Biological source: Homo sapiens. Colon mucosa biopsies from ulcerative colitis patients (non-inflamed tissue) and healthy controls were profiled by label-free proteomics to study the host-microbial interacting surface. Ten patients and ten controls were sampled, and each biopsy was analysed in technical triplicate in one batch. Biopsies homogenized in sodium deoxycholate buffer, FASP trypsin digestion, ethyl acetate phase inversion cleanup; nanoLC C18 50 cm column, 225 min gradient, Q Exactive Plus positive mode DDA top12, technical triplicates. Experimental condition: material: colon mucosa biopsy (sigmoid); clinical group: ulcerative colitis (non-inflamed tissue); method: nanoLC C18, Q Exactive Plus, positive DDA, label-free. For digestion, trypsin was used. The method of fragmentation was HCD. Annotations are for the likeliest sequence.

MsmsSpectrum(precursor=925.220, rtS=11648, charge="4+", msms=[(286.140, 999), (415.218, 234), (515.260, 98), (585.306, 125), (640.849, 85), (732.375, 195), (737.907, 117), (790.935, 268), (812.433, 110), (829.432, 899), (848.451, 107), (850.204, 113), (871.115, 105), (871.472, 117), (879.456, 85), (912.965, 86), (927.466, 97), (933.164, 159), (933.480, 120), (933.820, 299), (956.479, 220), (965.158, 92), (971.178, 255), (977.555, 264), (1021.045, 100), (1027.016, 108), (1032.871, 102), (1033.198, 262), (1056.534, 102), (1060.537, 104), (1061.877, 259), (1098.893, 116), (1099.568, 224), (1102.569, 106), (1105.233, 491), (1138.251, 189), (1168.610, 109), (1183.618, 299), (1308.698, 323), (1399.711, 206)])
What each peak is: 286.14 -> b3, 415.22 -> int VVES, 790.94 -> y14 2+, 848.45 -> y15 2+, 933.48 -> y25 3+, 933.82 -> y25 3+ M+1, 956.48 -> y17 2+, 971.18 -> y26 3+, 1033.20 -> y27 3+, 1105.23 -> y29 3+, 1138.25 -> y30 3+, 1399.71 -> y25 2+
Peptide call: ADVVESWIGEKEN[+0.9840]SLKTDDYGRDLSSVQTLLTK (uncertain, 45%); alternatively ADVVESWIGEKENSLKTDDYGRDLSSVQTLLTK via the M+1 peak (outside chance, 25%); alternatively ADVVESWIGEKENSLKTDDYGRDLSSVQ[+0.9840]TLLTK (outside chance, 20%)
From protein: Spectrin alpha chain, non-erythrocytic 1 (SPTAN1, Q13813); Protein positions: 1985-2017